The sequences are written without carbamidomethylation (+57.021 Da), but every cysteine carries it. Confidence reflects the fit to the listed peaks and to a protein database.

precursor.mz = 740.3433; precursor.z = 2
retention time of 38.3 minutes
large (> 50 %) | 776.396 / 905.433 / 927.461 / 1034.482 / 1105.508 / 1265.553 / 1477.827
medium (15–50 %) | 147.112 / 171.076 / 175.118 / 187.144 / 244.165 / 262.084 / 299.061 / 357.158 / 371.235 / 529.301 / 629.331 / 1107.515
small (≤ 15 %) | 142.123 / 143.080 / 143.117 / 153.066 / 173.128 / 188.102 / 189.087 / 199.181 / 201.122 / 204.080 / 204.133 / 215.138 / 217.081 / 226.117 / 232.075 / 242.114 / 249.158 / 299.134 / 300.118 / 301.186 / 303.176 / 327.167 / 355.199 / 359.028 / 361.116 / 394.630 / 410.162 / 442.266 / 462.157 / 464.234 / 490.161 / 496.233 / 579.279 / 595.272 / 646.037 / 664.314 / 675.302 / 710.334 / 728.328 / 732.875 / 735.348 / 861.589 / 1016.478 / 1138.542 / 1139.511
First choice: ITCAEEGW[+3.9949]SPTPK (probable, 90%)
PTMs: oxidation to kynurenine on W8
Calculated mass: 1478.6711 Da
Error: +0.6 ppm
Intensity explained: 46%
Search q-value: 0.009
Source protein: Complement factor H-related protein 2 (CFHR2, P36980)
Protein positions: 70-82
Protein's organism: Homo sapiens
Order not shown by the fragments: I1-T2, G7-W8, P10-T11
Labelled peaks: [(147.112, "y(1)"), (187.144, "a(2)"), (204.080, "internal CA-CO"), (215.138, "b(2)"), (232.075, "internal CA"), (244.165, "y(2)"), (262.084, "internal TC"), (357.158, "b(3)-H2O"), (361.116, "internal CAE"), (442.266, "y(4)"), (490.161, "internal CAEE"), (529.301, "y(5)"), (776.396, "y(7)"), (905.433, "y(8)"), (1016.478, "y(9)-H2O"), (1034.482, "y(9)"), (1105.508, "y(10)"), (1265.553, "y(11)")]

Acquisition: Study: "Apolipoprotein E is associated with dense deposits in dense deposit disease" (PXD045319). Source organism: Homo sapiens. Experimental condition: material: laser-microdissected glomeruli (FFPE kidney biopsy); clinical group: dense deposit disease. Cleavage enzyme: trypsin.